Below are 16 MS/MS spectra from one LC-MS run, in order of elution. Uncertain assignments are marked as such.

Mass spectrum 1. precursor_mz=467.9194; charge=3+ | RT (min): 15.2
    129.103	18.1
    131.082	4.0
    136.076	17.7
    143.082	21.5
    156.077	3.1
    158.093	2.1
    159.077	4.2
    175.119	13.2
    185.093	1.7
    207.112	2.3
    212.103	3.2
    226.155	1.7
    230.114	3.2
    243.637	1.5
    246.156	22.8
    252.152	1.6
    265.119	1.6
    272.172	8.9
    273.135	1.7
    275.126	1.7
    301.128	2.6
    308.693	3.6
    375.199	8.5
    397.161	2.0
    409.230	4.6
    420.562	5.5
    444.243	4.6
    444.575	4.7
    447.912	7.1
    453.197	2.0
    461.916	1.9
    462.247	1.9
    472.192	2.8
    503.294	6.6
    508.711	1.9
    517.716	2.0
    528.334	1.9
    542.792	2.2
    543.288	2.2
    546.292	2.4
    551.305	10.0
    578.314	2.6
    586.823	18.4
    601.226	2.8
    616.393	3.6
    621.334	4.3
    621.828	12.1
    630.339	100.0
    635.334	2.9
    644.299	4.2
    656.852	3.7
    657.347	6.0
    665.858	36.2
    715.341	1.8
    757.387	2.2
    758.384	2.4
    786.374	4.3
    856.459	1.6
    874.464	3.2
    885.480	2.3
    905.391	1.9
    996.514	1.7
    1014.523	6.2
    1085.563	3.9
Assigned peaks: y1 at 175.12 | y2 at 246.16 | y3 at 375.20 | y4 at 503.29 | y4++ at 252.15 | y5++ at 308.69 | y7 at 874.46 | y9++ at 551.31 | y10++ at 586.82 | y11++ at 630.34 | y11+++ at 420.56 | y12++ at 665.86 | y12+++ at 444.24 | b2 at 143.08 | b3 at 230.11 | b8 at 786.37 | y1-NH3 at 158.09 | y4-NH3++ at 243.64 | y7-H2O at 856.46 | y9-NH3++ at 542.79 | y10-NH3++ at 578.31 | y11-H2O++ at 621.33 | y11-NH3++ at 621.83 | y12-H2O++ at 656.85 | y12-NH3++ at 657.35 | b3-H2O at 212.10 | a8 at 758.38 | prec-H2O+++ at 461.92 | prec-NH3+++ at 462.25 | int(AS-CO) at 131.08 | int(AS) at 159.08 | y12+++ isotope at 444.58
Top hit: AASAAREELKEAR 99%
PTMs: none; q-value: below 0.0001
Probably co-isolated: HYNGEAYEDDEHHPR (4+, m/z 467.94): y2 at 272.17 | b2 at 301.13 | y3 at 409.23 | b4 at 472.19 | y4 at 546.29 | y7 at 905.39

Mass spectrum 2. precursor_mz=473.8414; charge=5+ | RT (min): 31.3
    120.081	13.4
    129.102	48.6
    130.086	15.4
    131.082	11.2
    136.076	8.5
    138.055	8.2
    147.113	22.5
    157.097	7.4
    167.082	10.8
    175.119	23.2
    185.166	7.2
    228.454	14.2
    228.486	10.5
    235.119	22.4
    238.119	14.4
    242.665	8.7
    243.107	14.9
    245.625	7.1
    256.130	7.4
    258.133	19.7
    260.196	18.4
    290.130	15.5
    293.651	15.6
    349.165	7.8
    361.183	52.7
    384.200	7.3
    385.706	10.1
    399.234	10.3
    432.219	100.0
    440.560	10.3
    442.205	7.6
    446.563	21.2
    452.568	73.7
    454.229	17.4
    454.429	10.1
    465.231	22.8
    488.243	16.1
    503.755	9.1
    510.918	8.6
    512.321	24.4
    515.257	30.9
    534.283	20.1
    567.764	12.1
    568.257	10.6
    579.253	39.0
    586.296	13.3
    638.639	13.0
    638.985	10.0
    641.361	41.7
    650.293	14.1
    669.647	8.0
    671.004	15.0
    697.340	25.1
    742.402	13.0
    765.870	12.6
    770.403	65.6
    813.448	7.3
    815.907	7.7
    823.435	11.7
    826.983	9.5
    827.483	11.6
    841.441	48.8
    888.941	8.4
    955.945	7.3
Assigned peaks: y1 at 147.11 | y2 at 260.20 | y9++ at 534.28 | y12++ at 697.34 | y12+++ at 465.23 | y13++ at 765.87 | y13+++ at 510.92 | y16+++ at 638.64 | y17+++ at 671.00 | b16++ at 888.94 | y1-H2O at 129.10 | y1-NH3 at 130.09 | y7-H2O at 841.44 | int(PSA-H2O) at 238.12 | int(PSA) at 256.13 | int(HFV) at 384.20 | F immonium at 120.08
Top hit: VPSAPHFVHPNDHANREAELK 90%
PTMs: none; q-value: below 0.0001
Probably co-isolated: IRELEEAM(ox)AGER (3+, m/z 473.90): y1 at 175.12 | y3 at 361.18 | b3 at 399.23 | y4 at 432.22 | b4 at 512.32 | y5 at 579.25 | b5 at 641.36 | y6 at 650.29 | b6 at 770.40

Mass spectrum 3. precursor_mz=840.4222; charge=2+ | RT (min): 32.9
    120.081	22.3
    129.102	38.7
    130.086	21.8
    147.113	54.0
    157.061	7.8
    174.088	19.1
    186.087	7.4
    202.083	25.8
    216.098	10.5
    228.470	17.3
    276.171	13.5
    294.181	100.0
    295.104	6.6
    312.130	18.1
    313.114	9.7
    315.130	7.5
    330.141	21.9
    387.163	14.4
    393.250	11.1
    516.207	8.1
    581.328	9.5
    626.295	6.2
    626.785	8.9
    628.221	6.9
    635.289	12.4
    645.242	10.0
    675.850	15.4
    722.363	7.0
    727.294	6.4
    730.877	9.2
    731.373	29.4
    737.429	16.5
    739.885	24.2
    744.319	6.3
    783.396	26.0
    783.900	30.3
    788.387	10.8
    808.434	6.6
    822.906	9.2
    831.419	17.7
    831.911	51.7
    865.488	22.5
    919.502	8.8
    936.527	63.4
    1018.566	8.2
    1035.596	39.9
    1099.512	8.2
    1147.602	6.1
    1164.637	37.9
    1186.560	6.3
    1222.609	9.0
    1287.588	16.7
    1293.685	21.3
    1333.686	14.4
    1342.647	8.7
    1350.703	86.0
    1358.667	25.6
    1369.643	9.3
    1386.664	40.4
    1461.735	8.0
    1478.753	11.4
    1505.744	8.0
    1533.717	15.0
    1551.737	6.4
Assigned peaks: y1 at 147.11 | y2 at 294.18 | y3 at 393.25 | y5 at 581.33 | y6 at 737.43 | y7 at 865.49 | y8 at 936.53 | y9 at 1035.60 | y10 at 1164.64 | y11 at 1293.69 | y12 at 1350.70 | y12++ at 675.85 | y13 at 1478.75 | y13++ at 739.89 | y14++ at 783.40 | b2 at 202.08 | b3 at 330.14 | b4 at 387.16 | b5 at 516.21 | b6 at 645.24 | b7 at 744.32 | b10 at 1099.51 | b11 at 1186.56 | b12 at 1287.59 | b13 at 1386.66 | b14 at 1533.72 | y1-H2O at 129.10 | y1-NH3 at 130.09 | y2-H2O at 276.17 | y8-NH3 at 919.50 | y9-NH3 at 1018.57 | y10-NH3 at 1147.60 | y12-NH3 at 1333.69 | y13-NH3 at 1461.74 | y13-H2O++ at 730.88 | y13-NH3++ at 731.37 | b3-H2O at 312.13 | b3-NH3 at 313.11 | b6-NH3 at 628.22 | b7-NH3 at 727.29 | b12-H2O++ at 635.29 | b13-NH3 at 1369.64 | a2 at 174.09 | a13 at 1358.67 | a14 at 1505.74 | prec-H2O++ at 831.42 | prec-NH3++ at 831.91 | int(QG) at 186.09 | int(SQ) at 216.10 | int(QGE) at 315.13 | F immonium at 120.08 | y14++ isotope at 783.90
Top hit: NSQGEEVAQRSTVFK 99%
PTMs: none; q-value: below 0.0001

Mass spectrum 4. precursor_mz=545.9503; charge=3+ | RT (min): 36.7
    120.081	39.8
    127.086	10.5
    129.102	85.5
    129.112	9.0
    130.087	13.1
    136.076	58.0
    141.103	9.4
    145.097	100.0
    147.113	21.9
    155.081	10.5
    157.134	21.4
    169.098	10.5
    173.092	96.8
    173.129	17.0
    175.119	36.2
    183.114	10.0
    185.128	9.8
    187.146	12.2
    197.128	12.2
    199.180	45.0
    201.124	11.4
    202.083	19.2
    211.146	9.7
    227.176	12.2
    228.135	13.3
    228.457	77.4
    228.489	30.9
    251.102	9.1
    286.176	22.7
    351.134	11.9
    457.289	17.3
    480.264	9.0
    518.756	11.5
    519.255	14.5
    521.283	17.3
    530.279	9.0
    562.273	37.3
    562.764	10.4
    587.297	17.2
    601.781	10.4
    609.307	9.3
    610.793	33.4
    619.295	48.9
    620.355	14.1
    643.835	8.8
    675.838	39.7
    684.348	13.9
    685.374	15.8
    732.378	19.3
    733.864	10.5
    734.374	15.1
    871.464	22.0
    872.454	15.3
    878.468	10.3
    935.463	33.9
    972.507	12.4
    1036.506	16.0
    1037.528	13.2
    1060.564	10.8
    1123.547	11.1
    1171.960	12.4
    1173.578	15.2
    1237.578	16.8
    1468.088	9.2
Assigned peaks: y1 at 147.11 | y4 at 521.28 | y5 at 620.36 | y8 at 935.46 | y9 at 1036.51 | y9++ at 518.76 | y10 at 1123.55 | y10++ at 562.27 | y11 at 1237.58 | y11++ at 619.30 | y12++ at 675.84 | y13++ at 732.38 | b2 at 173.09 | b3 at 286.18 | y1-H2O at 129.10 | y1-NH3 at 130.09 | y4-CH4SO at 457.29 | y8-CH4SO at 871.46 | y9-CH4SO at 972.51 | y11-CH4SO at 1173.58 | y11-CH4SO++ at 587.30 | y12-CH4SO++ at 643.84 | b2-H2O at 155.08 | b7-NH3 at 684.35 | a2 at 145.10 | int(AL-CO) at 157.13 | int(AL) at 185.13 | int(LI-CO) at 199.18 | int(NS) at 202.08 | int(LI) at 227.18 | int(IN) at 228.14 | R immonium at 129.11 | y9++ isotope at 519.26
Top hit: TALINSTGEEVAM(ox)RK 99%
PTMs: oxidation on M13; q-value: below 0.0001

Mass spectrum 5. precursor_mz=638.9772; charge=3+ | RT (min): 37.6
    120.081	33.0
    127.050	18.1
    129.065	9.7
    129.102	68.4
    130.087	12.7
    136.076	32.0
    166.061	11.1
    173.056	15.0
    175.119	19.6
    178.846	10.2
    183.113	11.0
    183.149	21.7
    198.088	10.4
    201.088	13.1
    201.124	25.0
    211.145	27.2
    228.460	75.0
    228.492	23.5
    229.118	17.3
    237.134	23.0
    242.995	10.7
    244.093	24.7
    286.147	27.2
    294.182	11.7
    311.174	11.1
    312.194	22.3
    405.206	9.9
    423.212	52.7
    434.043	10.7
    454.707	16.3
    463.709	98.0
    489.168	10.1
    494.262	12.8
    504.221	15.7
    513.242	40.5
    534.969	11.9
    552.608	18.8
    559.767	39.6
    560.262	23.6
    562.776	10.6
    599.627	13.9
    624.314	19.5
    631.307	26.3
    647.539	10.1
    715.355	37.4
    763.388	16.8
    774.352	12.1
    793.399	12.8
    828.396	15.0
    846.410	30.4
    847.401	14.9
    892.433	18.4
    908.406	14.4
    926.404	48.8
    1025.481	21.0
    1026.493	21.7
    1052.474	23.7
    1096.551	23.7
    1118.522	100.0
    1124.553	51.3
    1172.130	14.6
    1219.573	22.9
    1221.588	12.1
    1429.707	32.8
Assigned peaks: y6 at 763.39 | y7 at 892.43 | y9 at 1118.52 | y9++ at 559.77 | y10 at 1219.57 | y12 at 1429.71 | y12++ at 715.36 | b2 at 229.12 | y1-H2O at 129.10 | y1-NH3 at 130.09 | a2 at 201.12 | int(DGA) at 244.09 | int(PLT-H2O) at 294.18 | int(PLT) at 312.19
Top hit: IDGAEPLTPEETEEKEK 90%
PTMs: none; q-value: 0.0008

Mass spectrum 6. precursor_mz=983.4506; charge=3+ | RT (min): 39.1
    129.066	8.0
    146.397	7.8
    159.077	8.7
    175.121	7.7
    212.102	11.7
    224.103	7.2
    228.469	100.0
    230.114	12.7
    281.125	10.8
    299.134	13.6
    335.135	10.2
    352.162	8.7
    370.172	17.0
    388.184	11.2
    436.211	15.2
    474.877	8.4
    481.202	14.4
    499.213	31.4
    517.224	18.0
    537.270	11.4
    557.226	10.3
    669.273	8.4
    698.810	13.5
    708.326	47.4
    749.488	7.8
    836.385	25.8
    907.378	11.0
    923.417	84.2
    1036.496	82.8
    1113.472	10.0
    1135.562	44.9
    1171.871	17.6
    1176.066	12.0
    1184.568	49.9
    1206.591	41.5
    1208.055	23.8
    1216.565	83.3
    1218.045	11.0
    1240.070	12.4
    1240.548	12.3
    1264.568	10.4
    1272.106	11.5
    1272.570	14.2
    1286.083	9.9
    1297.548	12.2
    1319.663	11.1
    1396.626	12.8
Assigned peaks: y1 at 175.12 | y4 at 436.21 | y5 at 537.27 | y7 at 708.33 | y8 at 836.39 | y9 at 923.42 | y10 at 1036.50 | y11 at 1135.56 | y12 at 1206.59 | y24++ at 1216.57 | b2 at 129.07 | b3 at 230.11 | b5 at 388.18 | b6 at 517.22 | b19++ at 907.38 | y24-CH4SO++ at 1184.57 | y24-NH3++ at 1208.06 | y25-H2O++ at 1272.11 | y25-NH3++ at 1272.57 | b3-H2O at 212.10 | b4-H2O at 299.13 | b5-H2O at 370.17 | b6-H2O at 499.21 | int(SA) at 159.08
Top hit: GATSAEPGSSNHTNM(ox)GNLAVLSQGNTSSSR 90%
PTMs: oxidation on M15; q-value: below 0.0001

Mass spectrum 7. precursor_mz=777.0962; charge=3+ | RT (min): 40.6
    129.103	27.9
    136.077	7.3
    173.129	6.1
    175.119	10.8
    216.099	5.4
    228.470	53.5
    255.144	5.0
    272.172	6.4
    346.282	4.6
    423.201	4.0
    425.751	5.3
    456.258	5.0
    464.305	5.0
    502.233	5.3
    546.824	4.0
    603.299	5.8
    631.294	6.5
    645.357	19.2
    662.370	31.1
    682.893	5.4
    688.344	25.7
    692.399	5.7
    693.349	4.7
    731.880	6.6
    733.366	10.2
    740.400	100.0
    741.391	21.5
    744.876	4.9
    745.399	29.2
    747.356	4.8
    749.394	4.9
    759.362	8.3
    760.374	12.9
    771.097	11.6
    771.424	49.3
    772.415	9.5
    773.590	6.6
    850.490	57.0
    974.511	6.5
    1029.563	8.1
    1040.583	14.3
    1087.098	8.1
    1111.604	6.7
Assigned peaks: y1 at 175.12 | y2 at 272.17 | y8 at 850.49 | y8++ at 425.75 | y12++ at 645.36 | y21++ at 1087.10 | b4 at 456.26 | b10 at 1040.58 | b11 at 1111.60 | b13++ at 682.89 | b14++ at 740.40 | b20++ at 1029.56 | y2-NH3 at 255.14 | y14-NH3++ at 744.88 | b14-NH3++ at 731.88 | prec-H2O+++ at 771.10 | prec-NH3+++ at 771.42
Top hit: RGLELLAASEAPRDPPGQAKPR 90%
PTMs: none; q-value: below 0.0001

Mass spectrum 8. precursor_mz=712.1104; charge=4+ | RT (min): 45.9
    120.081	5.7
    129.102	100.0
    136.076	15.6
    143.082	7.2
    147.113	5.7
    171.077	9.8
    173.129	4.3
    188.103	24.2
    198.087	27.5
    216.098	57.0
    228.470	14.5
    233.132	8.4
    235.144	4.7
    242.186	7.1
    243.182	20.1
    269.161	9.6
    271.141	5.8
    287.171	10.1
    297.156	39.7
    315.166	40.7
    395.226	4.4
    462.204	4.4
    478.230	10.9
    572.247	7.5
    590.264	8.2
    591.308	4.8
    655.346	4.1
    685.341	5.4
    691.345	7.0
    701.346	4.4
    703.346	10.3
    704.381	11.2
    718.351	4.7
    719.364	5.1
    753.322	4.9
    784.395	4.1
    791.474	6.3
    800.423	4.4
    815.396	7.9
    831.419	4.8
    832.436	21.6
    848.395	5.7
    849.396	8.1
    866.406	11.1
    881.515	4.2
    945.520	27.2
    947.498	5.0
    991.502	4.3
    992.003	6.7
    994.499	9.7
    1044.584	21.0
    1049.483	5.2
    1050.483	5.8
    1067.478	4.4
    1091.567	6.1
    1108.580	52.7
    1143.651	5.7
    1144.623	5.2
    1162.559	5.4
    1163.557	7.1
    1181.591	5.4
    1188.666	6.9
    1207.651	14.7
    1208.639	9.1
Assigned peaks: none
Top hit: no confident match

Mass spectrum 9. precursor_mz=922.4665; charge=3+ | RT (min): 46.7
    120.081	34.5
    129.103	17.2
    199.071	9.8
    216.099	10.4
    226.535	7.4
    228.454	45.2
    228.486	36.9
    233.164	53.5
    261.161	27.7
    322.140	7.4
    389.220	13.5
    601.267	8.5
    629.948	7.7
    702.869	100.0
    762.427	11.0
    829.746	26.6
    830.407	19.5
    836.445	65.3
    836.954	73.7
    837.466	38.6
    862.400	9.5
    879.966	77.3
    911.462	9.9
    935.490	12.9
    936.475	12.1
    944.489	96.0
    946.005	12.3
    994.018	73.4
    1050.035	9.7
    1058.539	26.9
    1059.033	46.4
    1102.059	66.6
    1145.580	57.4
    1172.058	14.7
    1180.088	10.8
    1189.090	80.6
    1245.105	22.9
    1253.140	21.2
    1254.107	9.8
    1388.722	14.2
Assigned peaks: y7 at 762.43 | y13++ at 702.87 | y16++ at 836.45 | y17++ at 879.97 | y18++ at 944.49 | y19++ at 994.02 | y20++ at 1058.54 | y21++ at 1102.06 | y22++ at 1145.58 | y23++ at 1189.09 | y24++ at 1253.14 | b2 at 261.16 | b3 at 389.22 | y18-H2O++ at 935.49 | y20-NH3++ at 1050.04 | y23-H2O++ at 1180.09 | a2 at 233.16 | int(QS) at 216.10 | F immonium at 120.08 | y16++ isotope at 836.95 | y20++ isotope at 1059.03
Top hit: FLQSSSEVESPAVPSSSRQPPAQPPR 90%
PTMs: none; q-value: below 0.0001

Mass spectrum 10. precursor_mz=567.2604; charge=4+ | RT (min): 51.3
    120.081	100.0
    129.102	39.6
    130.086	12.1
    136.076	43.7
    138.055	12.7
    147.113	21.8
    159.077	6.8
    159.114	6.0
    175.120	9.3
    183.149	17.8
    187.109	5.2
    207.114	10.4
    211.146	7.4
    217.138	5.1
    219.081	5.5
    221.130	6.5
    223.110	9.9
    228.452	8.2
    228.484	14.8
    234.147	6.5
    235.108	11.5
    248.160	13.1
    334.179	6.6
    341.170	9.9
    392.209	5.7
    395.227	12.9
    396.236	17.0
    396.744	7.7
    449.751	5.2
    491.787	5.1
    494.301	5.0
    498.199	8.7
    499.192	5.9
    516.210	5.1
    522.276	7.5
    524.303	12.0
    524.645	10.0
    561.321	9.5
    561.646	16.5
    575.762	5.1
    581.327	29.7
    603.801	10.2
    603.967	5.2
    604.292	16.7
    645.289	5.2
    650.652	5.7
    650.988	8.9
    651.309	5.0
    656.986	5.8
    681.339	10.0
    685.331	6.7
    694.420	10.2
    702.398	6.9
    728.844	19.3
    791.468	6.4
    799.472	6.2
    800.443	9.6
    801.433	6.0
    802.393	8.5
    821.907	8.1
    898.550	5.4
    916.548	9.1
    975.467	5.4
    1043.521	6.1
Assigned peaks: y1 at 147.11 | y2 at 234.15 | y9 at 1043.52 | y9++ at 522.28 | y10++ at 603.80 | y11++ at 685.33 | y12++ at 728.84 | y13++ at 802.39 | b5 at 516.21 | b16+++ at 645.29 | y1-H2O at 129.10 | y1-NH3 at 130.09 | b5-H2O at 498.20 | F immonium at 120.08 | Y immonium at 136.08
Top hit: QSANDFFSYYDSHRQSVSK 90%
PTMs: none; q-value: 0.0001

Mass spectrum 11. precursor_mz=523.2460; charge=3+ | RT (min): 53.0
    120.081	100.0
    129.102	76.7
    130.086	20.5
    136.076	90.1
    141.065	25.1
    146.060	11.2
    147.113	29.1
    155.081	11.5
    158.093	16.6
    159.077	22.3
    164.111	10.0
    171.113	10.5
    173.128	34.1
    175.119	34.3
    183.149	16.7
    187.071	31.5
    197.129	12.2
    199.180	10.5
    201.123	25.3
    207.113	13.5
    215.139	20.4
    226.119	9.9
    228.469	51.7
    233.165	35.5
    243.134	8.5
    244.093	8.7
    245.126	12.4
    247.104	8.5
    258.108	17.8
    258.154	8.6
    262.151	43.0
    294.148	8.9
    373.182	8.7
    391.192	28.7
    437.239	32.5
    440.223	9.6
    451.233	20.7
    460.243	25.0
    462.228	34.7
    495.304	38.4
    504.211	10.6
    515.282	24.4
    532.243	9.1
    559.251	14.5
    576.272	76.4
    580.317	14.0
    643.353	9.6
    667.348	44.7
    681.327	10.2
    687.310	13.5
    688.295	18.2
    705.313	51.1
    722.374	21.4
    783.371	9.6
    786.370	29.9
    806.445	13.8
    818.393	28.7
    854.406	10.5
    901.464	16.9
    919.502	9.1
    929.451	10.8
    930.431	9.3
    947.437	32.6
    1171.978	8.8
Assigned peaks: y1 at 175.12 | y2 at 262.15 | y3 at 391.19 | y4 at 462.23 | y5 at 576.27 | y6 at 705.31 | y7 at 818.39 | y8 at 947.44 | b2 at 187.07 | b3 at 258.11 | y1-NH3 at 158.09 | y2-NH3 at 245.13 | y3-H2O at 373.18 | y5-NH3 at 559.25 | y6-H2O at 687.31 | y6-NH3 at 688.30 | b5-H2O at 504.21 | a2 at 159.08 | Y immonium at 136.08
Top hit: ADAYTVELENAESR 99%
PTMs: none; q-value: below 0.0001

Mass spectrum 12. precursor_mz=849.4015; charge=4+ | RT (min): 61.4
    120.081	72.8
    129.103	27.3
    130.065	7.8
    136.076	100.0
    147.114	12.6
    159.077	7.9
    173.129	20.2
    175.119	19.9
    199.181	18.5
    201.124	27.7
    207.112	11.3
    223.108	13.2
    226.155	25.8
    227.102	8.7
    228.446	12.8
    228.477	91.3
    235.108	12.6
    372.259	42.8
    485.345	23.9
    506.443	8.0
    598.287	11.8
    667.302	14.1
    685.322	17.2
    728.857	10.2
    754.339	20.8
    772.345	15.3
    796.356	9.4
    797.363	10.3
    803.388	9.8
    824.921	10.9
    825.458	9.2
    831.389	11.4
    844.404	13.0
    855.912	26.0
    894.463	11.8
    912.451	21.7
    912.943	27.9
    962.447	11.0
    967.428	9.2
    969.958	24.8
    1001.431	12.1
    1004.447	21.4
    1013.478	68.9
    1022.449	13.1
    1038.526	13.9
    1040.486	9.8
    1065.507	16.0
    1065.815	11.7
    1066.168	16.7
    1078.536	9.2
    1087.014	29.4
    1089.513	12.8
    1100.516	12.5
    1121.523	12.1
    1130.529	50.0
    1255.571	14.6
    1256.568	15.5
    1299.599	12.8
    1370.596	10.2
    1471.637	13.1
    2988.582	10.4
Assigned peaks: y1 at 147.11 | y3 at 372.26 | y4 at 485.35 | y7 at 894.46 | y10++ at 598.29 | y15++ at 855.91 | y16++ at 912.45 | y17++ at 969.96 | y18++ at 1013.48 | y19++ at 1087.01 | y20++ at 1130.53 | y22++ at 1255.57 | y30+++ at 1065.51 | b2 at 201.12 | b22++ at 1100.52 | y1-H2O at 129.10 | y20-H2O++ at 1121.52 | a2 at 173.13 | int(SA) at 159.08 | int(SF-CO) at 207.11 | int(PK) at 226.16 | int(SF) at 235.11 | F immonium at 120.08 | Y immonium at 136.08
Top hit: LSPPSSSAASSYSFSDLNSTRGDADMYDLPKK 90%
PTMs: none; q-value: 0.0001

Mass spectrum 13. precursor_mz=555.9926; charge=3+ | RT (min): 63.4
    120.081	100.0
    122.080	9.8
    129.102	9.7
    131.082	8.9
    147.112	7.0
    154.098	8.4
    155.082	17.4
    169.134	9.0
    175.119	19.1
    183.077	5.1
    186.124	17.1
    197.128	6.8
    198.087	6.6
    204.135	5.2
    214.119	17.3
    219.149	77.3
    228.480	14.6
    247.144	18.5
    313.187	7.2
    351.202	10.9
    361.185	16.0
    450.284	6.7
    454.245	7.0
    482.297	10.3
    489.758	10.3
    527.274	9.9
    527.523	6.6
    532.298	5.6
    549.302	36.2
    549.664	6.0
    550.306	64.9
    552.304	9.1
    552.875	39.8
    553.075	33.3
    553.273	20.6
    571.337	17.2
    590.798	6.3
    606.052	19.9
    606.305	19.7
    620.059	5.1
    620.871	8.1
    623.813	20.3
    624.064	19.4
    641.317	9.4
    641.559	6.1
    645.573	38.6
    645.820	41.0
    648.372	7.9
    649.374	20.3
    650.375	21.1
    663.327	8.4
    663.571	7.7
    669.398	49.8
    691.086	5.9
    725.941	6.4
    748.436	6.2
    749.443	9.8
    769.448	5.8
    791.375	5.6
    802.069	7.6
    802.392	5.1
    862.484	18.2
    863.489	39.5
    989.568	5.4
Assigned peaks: y1 at 175.12 | y10++ at 571.34 | y11++ at 620.87 | y12++ at 669.40 | y13++ at 725.94 | y14++ at 769.45 | b2-H2O at 198.09 | b8-NH3 at 863.49
Top hit: QSIPVLLEGRDALVR 90%
PTMs: none; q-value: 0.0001

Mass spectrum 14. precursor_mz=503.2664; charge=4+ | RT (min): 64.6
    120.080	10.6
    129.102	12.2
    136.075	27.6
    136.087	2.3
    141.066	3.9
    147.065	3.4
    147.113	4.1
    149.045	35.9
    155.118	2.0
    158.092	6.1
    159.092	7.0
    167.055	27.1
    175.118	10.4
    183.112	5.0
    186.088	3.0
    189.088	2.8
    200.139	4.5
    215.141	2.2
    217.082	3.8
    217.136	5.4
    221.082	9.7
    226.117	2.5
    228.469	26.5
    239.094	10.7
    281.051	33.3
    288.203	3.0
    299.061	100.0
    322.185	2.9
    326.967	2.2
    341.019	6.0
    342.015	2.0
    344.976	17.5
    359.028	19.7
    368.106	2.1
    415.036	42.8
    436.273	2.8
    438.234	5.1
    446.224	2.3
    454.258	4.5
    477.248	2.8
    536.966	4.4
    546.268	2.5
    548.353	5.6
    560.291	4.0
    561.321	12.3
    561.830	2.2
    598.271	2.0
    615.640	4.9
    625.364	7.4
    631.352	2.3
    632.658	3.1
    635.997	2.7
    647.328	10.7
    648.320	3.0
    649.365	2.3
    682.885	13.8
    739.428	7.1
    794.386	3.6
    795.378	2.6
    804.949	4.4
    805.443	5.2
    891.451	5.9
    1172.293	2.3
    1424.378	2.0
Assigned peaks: y1 at 175.12 | y7++ at 454.26 | y9++ at 561.32 | y10++ at 625.36 | y11++ at 682.89 | y12++ at 739.43 | y13++ at 804.95 | y13+++ at 536.97 | b2 at 186.09 | a2 at 158.09 | F immonium at 120.08
Top hit: NASEMIDKLTLTFNRTR 90%
PTMs: none; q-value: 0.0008

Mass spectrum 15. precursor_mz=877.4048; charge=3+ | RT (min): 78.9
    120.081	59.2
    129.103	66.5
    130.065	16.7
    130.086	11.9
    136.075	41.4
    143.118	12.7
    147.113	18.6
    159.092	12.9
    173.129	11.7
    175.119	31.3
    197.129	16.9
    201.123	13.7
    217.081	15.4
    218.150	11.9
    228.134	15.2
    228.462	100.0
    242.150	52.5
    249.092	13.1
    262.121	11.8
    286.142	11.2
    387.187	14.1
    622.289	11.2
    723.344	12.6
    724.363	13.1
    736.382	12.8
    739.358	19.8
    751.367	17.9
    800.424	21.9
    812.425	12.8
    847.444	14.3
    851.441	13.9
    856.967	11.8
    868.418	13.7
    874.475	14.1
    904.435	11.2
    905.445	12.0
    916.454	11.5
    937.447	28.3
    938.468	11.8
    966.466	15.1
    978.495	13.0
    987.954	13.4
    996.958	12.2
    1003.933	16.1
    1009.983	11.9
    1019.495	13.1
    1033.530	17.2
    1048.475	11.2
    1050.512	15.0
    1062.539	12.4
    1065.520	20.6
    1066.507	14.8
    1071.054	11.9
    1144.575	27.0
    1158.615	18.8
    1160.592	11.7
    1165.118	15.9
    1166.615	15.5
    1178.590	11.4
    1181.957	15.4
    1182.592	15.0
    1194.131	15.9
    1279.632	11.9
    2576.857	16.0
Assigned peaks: y1 at 147.11 | y2 at 218.15 | y7 at 751.37 | y8 at 937.45 | y10 at 1178.59 | y11 at 1279.63 | b2 at 249.09 | y1-H2O at 129.10 | y1-NH3 at 130.09 | y2-NH3 at 201.12 | y9-NH3 at 1048.48 | b3-CH4SO at 286.14 | W immonium at 159.09
Top hit: TM(ox)TSEIASQEEGATIQWMSSVEAK 90%
PTMs: oxidation on M2; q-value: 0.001

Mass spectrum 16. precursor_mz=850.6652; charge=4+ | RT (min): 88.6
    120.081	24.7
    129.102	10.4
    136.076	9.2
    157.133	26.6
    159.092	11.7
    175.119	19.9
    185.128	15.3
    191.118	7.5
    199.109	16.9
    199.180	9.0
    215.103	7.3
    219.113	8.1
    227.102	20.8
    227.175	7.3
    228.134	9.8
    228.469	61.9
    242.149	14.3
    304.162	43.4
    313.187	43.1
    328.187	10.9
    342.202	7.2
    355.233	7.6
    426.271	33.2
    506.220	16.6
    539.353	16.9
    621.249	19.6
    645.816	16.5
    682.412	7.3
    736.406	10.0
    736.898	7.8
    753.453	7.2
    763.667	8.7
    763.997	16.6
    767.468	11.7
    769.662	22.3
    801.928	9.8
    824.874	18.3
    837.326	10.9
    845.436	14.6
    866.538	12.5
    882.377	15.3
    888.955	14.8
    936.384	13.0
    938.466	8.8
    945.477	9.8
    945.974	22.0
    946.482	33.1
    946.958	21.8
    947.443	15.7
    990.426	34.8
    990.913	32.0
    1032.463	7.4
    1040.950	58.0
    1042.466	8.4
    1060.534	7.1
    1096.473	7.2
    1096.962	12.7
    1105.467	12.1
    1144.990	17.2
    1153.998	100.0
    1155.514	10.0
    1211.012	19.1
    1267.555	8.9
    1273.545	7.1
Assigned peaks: y1 at 175.12 | y2 at 304.16 | y4 at 506.22 | y5 at 621.25 | y7 at 837.33 | y8 at 936.38 | y11++ at 645.82 | y14++ at 824.87 | y15++ at 882.38 | y17++ at 990.43 | y18++ at 1040.95 | y19++ at 1105.47 | y20++ at 1154.00 | y20+++ at 769.66 | y21++ at 1211.01 | y22++ at 1267.56 | b2 at 185.13 | b3 at 313.19 | b4 at 426.27 | b5 at 539.35 | b7 at 767.47 | b8 at 866.54 | y19-H2O++ at 1096.47 | y19-NH3++ at 1096.96 | y20-H2O++ at 1144.99 | a2 at 157.13 | int(PE-CO) at 199.11 | int(LI-CO) at 199.18 | int(DV) at 215.10 | int(PE) at 227.10 | int(LI) at 227.18 | int(LN) at 228.13 | int(LQ) at 242.15 | int(LDV) at 328.19 | int(ILD) at 342.20 | int(LQL) at 355.23
Top hit: ALQLILDVLNPETSEDENDRVVVTDDSDER 99%
PTMs: none; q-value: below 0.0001

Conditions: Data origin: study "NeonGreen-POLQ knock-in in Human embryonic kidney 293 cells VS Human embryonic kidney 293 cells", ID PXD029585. The biological source of the sample is Homo sapiens. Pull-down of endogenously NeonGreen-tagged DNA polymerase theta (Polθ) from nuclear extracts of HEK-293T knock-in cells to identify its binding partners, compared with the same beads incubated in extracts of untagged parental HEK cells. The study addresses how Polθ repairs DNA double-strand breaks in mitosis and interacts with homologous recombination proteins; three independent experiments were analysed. Conditions of this sample: strain: HEK-293T; material: nuclear extract; extract: mNeonGreen-Trap immunoprecipitation. The proteins had been digested by trypsin. Mass spectrometer: Orbitrap Exploris 480. Fragmentation method: HCD.